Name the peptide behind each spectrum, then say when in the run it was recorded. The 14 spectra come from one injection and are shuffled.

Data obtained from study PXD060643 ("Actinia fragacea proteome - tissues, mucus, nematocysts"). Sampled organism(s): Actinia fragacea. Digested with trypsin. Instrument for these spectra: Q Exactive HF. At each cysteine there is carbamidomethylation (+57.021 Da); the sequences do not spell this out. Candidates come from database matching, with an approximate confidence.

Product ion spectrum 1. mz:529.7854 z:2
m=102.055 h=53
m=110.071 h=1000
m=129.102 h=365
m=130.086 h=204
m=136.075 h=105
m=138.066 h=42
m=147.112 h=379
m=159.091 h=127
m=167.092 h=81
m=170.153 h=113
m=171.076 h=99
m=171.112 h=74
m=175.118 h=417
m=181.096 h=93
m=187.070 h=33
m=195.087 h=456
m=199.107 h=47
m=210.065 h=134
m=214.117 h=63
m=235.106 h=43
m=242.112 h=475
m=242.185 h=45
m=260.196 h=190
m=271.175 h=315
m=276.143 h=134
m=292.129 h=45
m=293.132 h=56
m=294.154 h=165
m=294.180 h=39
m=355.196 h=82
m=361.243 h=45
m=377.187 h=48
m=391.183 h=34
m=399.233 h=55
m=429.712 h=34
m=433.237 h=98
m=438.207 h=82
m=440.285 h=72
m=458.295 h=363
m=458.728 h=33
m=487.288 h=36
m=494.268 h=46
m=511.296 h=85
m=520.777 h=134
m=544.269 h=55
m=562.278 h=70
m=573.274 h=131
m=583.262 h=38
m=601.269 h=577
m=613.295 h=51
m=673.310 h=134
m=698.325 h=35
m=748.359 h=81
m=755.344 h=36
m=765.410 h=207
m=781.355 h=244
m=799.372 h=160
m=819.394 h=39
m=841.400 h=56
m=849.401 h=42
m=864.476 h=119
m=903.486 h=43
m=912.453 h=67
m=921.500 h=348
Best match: HGVSGYPTLK [firm, 99%]
Identified fragments:
147.112  y(1)
260.196  y(2)
361.243  y(3)
458.295  y(4)
765.410  y(7)
864.476  y(8)
921.500  y(9)
195.087  b(2)
294.154  b(3)
438.207  b(5)
601.269  b(6)
698.325  b(7)
799.372  b(8)
912.453  b(9)
129.102  y(1)-H2O
130.086  y(1)-NH3
242.185  y(2)-H2O
440.285  y(4)-H2O
903.486  y(9)-H2O
276.143  b(3)-H2O
583.262  b(6)-H2O
781.355  b(8)-H2O
391.183  b(8)-H2O^2+
167.092  a(2)
573.274  a(6)
520.777  prec-H2O^2+
171.112  internal PT-CO
181.096  internal PT-H2O
199.107  internal PT
110.071  imm(H)
136.075  imm(Y)
Elution time: 18.5 minutes

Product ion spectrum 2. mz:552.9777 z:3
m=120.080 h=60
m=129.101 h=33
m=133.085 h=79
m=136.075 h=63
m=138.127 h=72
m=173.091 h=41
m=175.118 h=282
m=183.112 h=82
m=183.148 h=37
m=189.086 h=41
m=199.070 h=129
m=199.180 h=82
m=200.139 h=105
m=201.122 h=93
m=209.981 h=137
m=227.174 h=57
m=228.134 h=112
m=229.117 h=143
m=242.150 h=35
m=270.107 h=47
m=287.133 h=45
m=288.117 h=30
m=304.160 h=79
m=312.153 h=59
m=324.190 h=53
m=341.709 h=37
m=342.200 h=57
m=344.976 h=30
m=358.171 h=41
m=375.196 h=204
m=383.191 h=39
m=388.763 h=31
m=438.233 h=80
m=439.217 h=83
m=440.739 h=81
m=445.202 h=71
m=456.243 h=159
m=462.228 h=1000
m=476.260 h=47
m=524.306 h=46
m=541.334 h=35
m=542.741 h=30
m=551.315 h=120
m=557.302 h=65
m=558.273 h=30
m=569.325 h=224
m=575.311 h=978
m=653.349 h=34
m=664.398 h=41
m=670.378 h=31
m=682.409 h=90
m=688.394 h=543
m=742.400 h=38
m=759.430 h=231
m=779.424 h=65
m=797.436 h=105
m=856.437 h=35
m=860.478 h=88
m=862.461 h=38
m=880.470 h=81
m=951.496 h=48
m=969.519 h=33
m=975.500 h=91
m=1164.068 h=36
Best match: QVLDILDTALLSAER [firm, 99%]
Identified fragments:
175.118  y(1)
304.160  y(2)
375.196  y(3)
462.228  y(4)
575.311  y(5)
688.394  y(6)
759.430  y(7)
860.478  y(8)
975.500  y(9)
228.134  b(2)
456.243  b(4)
569.325  b(5)
682.409  b(6)
797.436  b(7)
969.519  b(9)
287.133  y(2)-NH3
358.171  y(3)-NH3
445.202  y(4)-NH3
557.302  y(5)-H2O
670.378  y(6)-H2O
742.400  y(7)-NH3
324.190  b(3)-NH3
438.233  b(4)-H2O
439.217  b(4)-NH3
551.315  b(5)-H2O
664.398  b(6)-H2O
779.424  b(7)-H2O
880.470  b(8)-H2O
200.139  a(2)
541.334  a(5)
173.091  internal TA
183.112  internal LS-H2O
199.180  internal IL-CO
201.122  internal LS
227.174  internal IL
229.117  internal LD
270.107  internal DTA-H2O
288.117  internal DTA
342.200  internal LDI
Elution time: 75.3 minutes

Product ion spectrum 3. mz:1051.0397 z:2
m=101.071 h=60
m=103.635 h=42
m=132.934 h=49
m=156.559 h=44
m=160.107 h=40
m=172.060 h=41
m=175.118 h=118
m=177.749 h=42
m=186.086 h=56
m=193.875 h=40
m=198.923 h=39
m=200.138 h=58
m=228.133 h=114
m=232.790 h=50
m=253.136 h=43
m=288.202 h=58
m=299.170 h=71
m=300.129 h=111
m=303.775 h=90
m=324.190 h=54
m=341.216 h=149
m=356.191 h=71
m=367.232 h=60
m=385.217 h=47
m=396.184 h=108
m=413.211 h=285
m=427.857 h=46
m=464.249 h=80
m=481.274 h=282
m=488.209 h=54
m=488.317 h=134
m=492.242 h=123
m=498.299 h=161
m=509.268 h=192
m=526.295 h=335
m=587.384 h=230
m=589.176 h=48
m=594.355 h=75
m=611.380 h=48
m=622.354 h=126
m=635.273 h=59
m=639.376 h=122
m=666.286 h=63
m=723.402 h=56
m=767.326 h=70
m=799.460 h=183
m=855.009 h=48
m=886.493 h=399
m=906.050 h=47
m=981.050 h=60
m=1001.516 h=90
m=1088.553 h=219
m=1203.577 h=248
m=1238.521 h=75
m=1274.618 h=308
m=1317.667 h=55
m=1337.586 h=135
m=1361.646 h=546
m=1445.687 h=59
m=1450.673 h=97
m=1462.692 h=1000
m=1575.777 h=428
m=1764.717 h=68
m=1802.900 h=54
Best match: IGQNLITSADSDSPDVSLLR [firm, 99%]
Identified fragments:
175.118  y(1)
288.202  y(2)
488.317  y(4)
587.384  y(5)
799.460  y(7)
886.493  y(8)
1001.516  y(9)
1088.553  y(10)
1203.577  y(11)
1274.618  y(12)
1361.646  y(13)
1462.692  y(14)
1575.777  y(15)
1802.900  y(17)
299.170  b(3)
413.211  b(4)
526.295  b(5)
639.376  b(6)
396.184  b(4)-NH3
509.268  b(5)-NH3
622.354  b(6)-NH3
723.402  b(7)-NH3
385.217  a(4)
498.299  a(5)
611.380  a(6)
186.086  internal GQ
200.138  internal NL-CO
228.133  internal NL
300.129  internal GQN
341.216  internal NLI
356.191  internal QNL
101.071  imm(Q)
Elution time: 61.4 minutes

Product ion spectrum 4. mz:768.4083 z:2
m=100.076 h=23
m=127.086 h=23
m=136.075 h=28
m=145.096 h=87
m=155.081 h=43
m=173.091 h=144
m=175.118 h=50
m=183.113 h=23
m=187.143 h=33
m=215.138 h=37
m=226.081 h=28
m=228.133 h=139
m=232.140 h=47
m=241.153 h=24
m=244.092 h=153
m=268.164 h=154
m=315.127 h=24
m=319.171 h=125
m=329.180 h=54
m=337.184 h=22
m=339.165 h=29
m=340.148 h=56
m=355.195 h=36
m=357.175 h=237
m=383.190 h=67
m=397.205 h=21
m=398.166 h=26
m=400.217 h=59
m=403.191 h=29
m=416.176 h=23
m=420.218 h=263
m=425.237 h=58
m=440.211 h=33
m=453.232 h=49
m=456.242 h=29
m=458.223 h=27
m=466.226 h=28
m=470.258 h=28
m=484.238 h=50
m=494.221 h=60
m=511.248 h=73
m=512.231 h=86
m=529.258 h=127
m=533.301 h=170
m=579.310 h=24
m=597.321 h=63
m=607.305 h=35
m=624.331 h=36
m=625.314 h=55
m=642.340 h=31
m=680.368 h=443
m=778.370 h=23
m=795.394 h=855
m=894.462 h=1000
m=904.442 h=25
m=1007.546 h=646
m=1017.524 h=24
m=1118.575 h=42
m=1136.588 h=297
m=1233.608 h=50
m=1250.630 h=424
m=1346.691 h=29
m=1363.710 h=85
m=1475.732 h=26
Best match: ATLNELVDFITSGR [firm, 99%]
Identified fragments:
175.118  y(1)
232.140  y(2)
319.171  y(3)
420.218  y(4)
533.301  y(5)
680.368  y(6)
795.394  y(7)
894.462  y(8)
1007.546  y(9)
1136.588  y(10)
1250.630  y(11)
1363.710  y(12)
173.091  b(2)
400.217  b(4)
529.258  b(5)
642.340  b(6)
403.191  y(4)-NH3
778.370  y(7)-NH3
1118.575  y(10)-H2O
1233.608  y(11)-NH3
1346.691  y(12)-NH3
155.081  b(2)-H2O
268.164  b(3)-H2O
383.190  b(4)-NH3
511.248  b(5)-H2O
512.231  b(5)-NH3
624.331  b(6)-H2O
625.314  b(6)-NH3
145.096  a(2)
187.143  internal TL-CO
215.138  internal TL
226.081  internal NE-H2O
228.133  internal LN
244.092  internal NE
329.180  internal TLN
339.165  internal LNE-H2O
357.175  internal LNE
456.242  internal NELV
458.223  internal TLNE
470.258  internal LNEL
Elution time: 75.6 minutes

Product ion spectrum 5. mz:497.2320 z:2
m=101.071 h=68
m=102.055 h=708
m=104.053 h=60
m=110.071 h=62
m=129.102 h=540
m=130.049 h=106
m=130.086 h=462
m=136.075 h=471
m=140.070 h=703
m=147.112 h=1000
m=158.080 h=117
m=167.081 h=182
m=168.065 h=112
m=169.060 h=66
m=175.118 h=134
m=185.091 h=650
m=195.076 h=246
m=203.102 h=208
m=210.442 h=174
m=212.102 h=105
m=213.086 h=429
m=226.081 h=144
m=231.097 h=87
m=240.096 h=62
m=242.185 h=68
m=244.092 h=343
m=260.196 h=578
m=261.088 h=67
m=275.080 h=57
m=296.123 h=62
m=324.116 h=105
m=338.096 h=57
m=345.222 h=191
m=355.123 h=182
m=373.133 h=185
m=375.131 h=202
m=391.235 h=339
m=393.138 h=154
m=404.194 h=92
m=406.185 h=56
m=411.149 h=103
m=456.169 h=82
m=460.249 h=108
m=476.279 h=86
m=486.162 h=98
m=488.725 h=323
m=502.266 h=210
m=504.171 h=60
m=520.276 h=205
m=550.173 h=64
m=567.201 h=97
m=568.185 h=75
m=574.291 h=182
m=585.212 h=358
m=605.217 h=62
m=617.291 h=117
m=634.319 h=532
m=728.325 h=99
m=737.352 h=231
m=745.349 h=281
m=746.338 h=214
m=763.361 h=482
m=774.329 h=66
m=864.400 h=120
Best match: ETENEMLK [firm, 99%]
Identified fragments:
147.112  y(1)
260.196  y(2)
391.235  y(3)
520.276  y(4)
634.319  y(5)
763.361  y(6)
231.097  b(2)
129.102  y(1)-H2O
130.086  y(1)-NH3
242.185  y(2)-H2O
502.266  y(4)-H2O
617.291  y(5)-NH3
745.349  y(6)-H2O
746.338  y(6)-NH3
213.086  b(2)-H2O
456.169  b(4)-H2O
585.212  b(5)-H2O
102.055  a(1)
203.102  a(2)
226.081  internal EN-H2O
244.092  internal EN
261.088  internal EM
355.123  internal ENE-H2O
373.133  internal ENE
375.131  internal NEM
504.171  internal ENEM
104.053  imm(M)
Elution time: 16.6 minutes

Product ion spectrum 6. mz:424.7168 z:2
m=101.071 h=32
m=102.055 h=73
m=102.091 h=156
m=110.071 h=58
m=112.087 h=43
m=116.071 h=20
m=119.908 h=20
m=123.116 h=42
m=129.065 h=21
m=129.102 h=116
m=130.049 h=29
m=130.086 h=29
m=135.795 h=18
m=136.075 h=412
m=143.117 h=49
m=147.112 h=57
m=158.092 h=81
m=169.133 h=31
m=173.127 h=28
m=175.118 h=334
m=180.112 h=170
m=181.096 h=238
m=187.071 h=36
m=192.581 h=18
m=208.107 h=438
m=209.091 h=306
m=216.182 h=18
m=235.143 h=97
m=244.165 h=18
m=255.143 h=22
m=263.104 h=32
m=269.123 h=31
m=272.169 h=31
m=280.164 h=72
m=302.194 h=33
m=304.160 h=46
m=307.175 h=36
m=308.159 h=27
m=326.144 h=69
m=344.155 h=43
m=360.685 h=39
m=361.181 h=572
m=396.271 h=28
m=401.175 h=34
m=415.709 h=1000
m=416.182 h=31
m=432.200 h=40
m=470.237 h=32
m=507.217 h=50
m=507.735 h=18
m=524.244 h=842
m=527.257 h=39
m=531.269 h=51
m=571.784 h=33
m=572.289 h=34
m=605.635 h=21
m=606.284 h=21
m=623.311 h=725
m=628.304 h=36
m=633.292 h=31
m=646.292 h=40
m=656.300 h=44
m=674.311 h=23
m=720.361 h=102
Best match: QPVYGER [firm, 99%]
Identified fragments:
175.118  y(1)
304.160  y(2)
361.181  y(3)
524.244  y(4)
623.311  y(5)
720.361  y(6)
360.685  y(6)^2+
674.311  b(6)
158.092  y(1)-NH3
344.155  y(3)-NH3
507.217  y(4)-NH3
606.284  y(5)-NH3
208.107  b(2)-H2O
209.091  b(2)-NH3
307.175  b(3)-H2O
308.159  b(3)-NH3
470.237  b(4)-H2O
527.257  b(5)-H2O
656.300  b(6)-H2O
101.071  a(1)
415.709  prec-H2O^2+
187.071  internal GE
102.055  imm(E)
112.087  imm(R-NH3)
136.075  imm(Y)
Elution time: 12.0 minutes

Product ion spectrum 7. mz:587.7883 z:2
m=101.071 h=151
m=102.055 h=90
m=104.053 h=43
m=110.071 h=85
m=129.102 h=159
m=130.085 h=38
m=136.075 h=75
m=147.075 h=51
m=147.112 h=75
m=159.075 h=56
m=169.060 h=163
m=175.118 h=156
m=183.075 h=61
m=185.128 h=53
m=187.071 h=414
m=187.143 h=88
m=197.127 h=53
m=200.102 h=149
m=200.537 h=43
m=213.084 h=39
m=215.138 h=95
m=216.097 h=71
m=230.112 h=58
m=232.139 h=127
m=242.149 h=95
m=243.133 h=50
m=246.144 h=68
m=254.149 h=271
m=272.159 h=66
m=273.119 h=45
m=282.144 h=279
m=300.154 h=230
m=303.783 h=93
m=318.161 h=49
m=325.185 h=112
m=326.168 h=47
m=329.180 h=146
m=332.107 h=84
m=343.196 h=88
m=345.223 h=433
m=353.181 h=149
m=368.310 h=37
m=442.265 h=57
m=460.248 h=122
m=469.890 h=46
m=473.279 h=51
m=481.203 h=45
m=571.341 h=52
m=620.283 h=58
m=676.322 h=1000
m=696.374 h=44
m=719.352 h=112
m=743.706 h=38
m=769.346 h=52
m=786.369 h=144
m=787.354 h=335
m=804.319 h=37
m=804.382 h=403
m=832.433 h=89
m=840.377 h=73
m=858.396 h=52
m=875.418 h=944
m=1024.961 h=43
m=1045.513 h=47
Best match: EGIAQSEDIGR [firm, 99%]
Identified fragments:
175.118  y(1)
232.139  y(2)
345.223  y(3)
460.248  y(4)
676.322  y(6)
804.382  y(7)
875.418  y(8)
1045.513  y(10)
187.071  b(2)
300.154  b(3)
786.369  y(7)-H2O
787.354  y(7)-NH3
858.396  y(8)-NH3
169.060  b(2)-H2O
282.144  b(3)-H2O
353.181  b(4)-H2O
102.055  a(1)
159.075  a(2)
272.159  a(3)
185.128  internal IA
200.102  internal AQ
216.097  internal QS
242.149  internal GIA
332.107  internal SED
101.071  imm(Q)
Elution time: 23.5 minutes

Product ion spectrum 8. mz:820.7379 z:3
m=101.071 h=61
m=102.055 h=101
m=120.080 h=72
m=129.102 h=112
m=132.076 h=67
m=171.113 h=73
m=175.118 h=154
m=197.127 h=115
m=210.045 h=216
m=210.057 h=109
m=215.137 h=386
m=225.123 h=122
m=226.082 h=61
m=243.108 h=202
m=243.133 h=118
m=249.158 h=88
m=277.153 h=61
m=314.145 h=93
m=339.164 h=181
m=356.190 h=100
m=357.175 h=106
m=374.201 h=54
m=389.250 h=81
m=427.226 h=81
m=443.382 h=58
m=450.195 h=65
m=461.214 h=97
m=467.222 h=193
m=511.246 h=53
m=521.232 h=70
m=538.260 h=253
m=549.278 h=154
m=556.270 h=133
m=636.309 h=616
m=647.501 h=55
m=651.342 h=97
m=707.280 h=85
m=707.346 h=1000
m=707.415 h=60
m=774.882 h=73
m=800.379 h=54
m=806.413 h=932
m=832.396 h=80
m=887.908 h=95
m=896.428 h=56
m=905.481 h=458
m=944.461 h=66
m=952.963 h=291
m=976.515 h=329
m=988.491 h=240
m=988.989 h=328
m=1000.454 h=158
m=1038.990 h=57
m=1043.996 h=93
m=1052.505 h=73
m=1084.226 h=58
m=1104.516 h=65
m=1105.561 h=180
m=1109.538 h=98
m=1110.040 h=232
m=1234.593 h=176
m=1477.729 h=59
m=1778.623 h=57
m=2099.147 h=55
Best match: ELNQALQDADKEEAVVASCTLR [firm, 99%]
Identified fragments:
175.118  y(1)
389.250  y(3)
549.278  y(4)
636.309  y(5)
707.346  y(6)
806.413  y(7)
905.481  y(8)
976.515  y(9)
1105.561  y(10)
1234.593  y(11)
1477.729  y(13)
774.882  y(14)^2+
832.396  y(15)^2+
896.428  y(16)^2+
952.963  y(17)^2+
988.491  y(18)^2+
1052.505  y(19)^2+
1109.538  y(20)^2+
243.133  b(2)
357.175  b(3)
556.270  b(5)
887.908  y(16)-NH3^2+
944.461  y(17)-NH3^2+
1043.996  y(19)-NH3^2+
225.123  b(2)-H2O
339.164  b(3)-H2O
467.222  b(4)-H2O
538.260  b(5)-H2O
651.342  b(6)-H2O
102.055  a(1)
215.137  a(2)
171.113  internal AV
243.108  internal NQ
314.145  internal NQA
356.190  internal LNQ
427.226  internal LNQA
101.071  imm(Q)
988.989  y(18)^2+ isotope
1110.040  y(20)^2+ isotope
Elution time: 56.1 minutes

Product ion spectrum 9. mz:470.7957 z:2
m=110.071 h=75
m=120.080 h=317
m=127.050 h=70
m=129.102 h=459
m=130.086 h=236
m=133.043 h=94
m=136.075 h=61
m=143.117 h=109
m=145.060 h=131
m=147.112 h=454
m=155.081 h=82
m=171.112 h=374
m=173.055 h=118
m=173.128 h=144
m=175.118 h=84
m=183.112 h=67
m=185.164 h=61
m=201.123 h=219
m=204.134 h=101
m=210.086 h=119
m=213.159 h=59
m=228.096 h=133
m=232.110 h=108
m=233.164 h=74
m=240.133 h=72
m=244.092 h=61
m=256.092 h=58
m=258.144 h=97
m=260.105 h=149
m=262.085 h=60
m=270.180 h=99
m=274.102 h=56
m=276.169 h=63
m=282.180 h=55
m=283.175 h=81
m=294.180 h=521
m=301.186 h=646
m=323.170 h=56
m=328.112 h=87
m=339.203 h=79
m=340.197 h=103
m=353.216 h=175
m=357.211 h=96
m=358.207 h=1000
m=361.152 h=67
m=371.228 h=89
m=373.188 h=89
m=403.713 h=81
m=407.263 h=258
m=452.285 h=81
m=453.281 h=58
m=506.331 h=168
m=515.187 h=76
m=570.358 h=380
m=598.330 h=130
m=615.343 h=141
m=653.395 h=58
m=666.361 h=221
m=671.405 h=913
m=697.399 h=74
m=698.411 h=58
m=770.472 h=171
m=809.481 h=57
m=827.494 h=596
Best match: LGVTVIGPGK [firm, 99%]
Identified fragments:
147.112  y(1)
204.134  y(2)
301.186  y(3)
358.207  y(4)
570.358  y(6)
671.405  y(7)
770.472  y(8)
827.494  y(9)
171.112  b(2)
270.180  b(3)
371.228  b(4)
129.102  y(1)-H2O
130.086  y(1)-NH3
283.175  y(3)-H2O
340.197  y(4)-H2O
653.395  y(7)-H2O
809.481  y(9)-H2O
353.216  b(4)-H2O
452.285  b(5)-H2O
143.117  a(2)
155.081  internal GP
173.128  internal VT-CO
183.112  internal VT-H2O
185.164  internal VI-CO
201.123  internal VT
213.159  internal VI
240.133  internal GVT-H2O
258.144  internal GVT
357.211  internal GVTV
Elution time: 34.5 minutes

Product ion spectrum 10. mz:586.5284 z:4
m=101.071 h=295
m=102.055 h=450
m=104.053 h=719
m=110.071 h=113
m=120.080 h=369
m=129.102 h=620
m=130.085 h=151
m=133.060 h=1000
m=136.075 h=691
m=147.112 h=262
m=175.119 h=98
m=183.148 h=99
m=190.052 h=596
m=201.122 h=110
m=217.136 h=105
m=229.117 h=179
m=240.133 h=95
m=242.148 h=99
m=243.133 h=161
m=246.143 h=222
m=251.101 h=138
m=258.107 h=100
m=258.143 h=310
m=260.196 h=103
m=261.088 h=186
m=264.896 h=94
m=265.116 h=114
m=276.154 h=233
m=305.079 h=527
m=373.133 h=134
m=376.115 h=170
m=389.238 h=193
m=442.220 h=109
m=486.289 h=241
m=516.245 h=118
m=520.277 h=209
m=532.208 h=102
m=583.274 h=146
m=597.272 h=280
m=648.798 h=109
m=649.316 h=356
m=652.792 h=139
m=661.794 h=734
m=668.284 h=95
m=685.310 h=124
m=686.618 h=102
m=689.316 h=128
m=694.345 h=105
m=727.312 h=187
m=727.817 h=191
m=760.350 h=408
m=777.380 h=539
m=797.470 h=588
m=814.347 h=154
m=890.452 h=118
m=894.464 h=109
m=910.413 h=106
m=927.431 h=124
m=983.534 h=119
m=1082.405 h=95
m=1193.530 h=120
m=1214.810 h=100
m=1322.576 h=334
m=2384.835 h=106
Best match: LKEEHYTEYEMIQEMIEK [firm, 98%]
Identified fragments:
147.112  y(1)
276.154  y(2)
389.238  y(3)
520.277  y(4)
649.316  y(5)
777.380  y(6)
890.452  y(7)
1193.530  b(9)
597.272  b(9)^2+
1322.576  b(10)
661.794  b(10)^2+
727.312  b(11)^2+
129.102  y(1)-H2O
130.085  y(1)-NH3
258.143  y(2)-H2O
760.350  y(6)-NH3
648.798  y(10)-NH3^2+
442.220  b(7)-H2O^2+
652.792  b(10)-H2O^2+
242.148  internal IQ
243.133  internal IE
258.107  internal QE
261.088  internal EM
265.116  internal YT
101.071  imm(Q)
102.055  imm(E)
104.053  imm(M)
110.071  imm(H)
136.075  imm(Y)
727.817  b(11)^2+ isotope
Elution time: 56.1 minutes

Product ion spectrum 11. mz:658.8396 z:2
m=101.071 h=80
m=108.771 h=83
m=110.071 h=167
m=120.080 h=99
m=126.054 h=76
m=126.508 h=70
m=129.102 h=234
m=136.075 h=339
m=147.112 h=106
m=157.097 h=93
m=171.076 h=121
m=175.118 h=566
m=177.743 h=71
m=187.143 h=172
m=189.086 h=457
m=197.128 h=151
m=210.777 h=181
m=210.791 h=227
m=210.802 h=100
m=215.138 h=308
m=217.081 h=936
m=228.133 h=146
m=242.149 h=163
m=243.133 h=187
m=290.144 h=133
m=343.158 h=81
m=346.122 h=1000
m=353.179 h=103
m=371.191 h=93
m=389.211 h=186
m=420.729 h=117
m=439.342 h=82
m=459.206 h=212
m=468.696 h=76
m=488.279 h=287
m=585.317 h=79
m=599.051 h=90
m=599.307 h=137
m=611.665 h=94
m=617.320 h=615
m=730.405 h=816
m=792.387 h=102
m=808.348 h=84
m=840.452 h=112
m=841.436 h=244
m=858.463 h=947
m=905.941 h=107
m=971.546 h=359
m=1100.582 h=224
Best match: SEEIQIEVVDR [firm, 99%]
Identified fragments:
175.118  y(1)
290.144  y(2)
389.211  y(3)
488.279  y(4)
617.320  y(5)
730.405  y(6)
858.463  y(7)
971.546  y(8)
1100.582  y(9)
217.081  b(2)
346.122  b(3)
459.206  b(4)
599.307  y(5)-H2O
840.452  y(7)-H2O
841.436  y(7)-NH3
420.729  y(7)-H2O^2+
189.086  a(2)
215.138  internal EI-CO
242.149  internal IQ
243.133  internal EI
353.179  internal EIQ-H2O
371.191  internal EIQ
101.071  imm(Q)
Elution time: 41.6 minutes

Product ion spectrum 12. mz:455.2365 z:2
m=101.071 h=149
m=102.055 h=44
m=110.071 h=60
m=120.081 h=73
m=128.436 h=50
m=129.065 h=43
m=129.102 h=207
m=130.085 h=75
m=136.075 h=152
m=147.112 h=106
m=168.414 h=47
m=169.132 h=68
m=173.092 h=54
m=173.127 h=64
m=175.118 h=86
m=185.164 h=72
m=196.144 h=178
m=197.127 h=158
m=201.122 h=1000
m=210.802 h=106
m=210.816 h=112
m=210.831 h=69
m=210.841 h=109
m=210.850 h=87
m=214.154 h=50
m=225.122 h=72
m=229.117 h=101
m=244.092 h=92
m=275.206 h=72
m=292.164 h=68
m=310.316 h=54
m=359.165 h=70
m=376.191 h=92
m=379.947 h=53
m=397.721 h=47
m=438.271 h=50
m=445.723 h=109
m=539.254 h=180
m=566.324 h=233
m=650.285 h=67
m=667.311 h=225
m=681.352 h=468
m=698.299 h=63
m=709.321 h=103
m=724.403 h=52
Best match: DLDGAYKK [firm, 99%]
Identified fragments:
147.112  y(1)
275.206  y(2)
438.271  y(3)
566.324  y(5)
681.352  y(6)
397.721  y(7)^2+
229.117  b(2)
129.102  y(1)-H2O
130.085  y(1)-NH3
201.122  a(2)
101.071  internal GA-CO
129.065  internal GA
244.092  internal DGA
292.164  internal YK
136.075  imm(Y)
Elution time: 11.2 minutes

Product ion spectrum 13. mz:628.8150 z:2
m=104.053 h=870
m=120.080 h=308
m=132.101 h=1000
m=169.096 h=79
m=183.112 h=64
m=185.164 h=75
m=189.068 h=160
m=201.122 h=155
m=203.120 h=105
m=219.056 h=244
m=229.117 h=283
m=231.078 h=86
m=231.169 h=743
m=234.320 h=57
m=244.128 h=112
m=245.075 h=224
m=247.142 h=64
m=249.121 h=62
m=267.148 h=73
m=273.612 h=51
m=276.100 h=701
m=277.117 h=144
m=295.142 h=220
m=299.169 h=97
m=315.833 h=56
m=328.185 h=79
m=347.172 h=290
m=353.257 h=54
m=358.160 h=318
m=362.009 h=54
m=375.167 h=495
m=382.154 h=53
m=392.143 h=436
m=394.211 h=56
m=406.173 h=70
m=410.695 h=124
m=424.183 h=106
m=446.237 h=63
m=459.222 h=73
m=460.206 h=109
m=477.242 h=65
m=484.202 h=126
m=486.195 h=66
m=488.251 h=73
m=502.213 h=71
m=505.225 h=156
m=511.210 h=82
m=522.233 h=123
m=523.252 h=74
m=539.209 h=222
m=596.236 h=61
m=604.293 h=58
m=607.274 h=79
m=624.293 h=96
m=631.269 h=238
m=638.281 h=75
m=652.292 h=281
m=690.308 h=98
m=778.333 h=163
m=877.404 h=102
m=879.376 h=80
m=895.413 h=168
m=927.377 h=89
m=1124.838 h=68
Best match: LDEFFVSGMVI [firm, 99%]
Identified fragments:
132.101  y(1)
231.169  y(2)
229.117  b(2)
358.160  b(3)
505.225  b(4)
652.292  b(5)
895.413  b(8)
488.251  y(5)-H2O
877.404  b(8)-H2O
201.122  a(2)
189.068  internal GM
244.128  internal VSG
245.075  internal DE
247.142  internal FV
249.121  internal EF-CO
267.148  internal FF-CO
276.100  internal SGM
277.117  internal EF
295.142  internal FF
375.167  internal VSGM
392.143  internal DEF
394.211  internal FFV
406.173  internal EFF-H2O
424.183  internal EFF
523.252  internal EFFV
539.209  internal DEFF
104.053  imm(M)
120.080  imm(F)
Elution time: 76.9 minutes

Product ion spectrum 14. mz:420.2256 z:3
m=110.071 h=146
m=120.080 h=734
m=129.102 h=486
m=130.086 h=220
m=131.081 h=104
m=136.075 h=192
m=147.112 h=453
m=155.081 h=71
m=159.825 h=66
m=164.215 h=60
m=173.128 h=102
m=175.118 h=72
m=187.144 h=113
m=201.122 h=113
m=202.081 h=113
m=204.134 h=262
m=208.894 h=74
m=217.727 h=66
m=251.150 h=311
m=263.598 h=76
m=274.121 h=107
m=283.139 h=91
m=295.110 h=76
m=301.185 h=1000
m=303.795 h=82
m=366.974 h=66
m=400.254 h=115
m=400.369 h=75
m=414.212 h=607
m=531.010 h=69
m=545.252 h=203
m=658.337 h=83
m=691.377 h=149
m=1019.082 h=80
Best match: LHYMISNVPGK [firm, 99%]
Identified fragments:
147.112  y(1)
204.134  y(2)
301.185  y(3)
400.254  y(4)
251.150  b(2)
414.212  b(3)
545.252  b(4)
658.337  b(5)
129.102  y(1)-H2O
130.086  y(1)-NH3
155.081  internal PG
173.128  internal IS-CO
201.122  internal IS
202.081  internal SN
295.110  internal YM
110.071  imm(H)
136.075  imm(Y)
Elution time: 29.4 minutes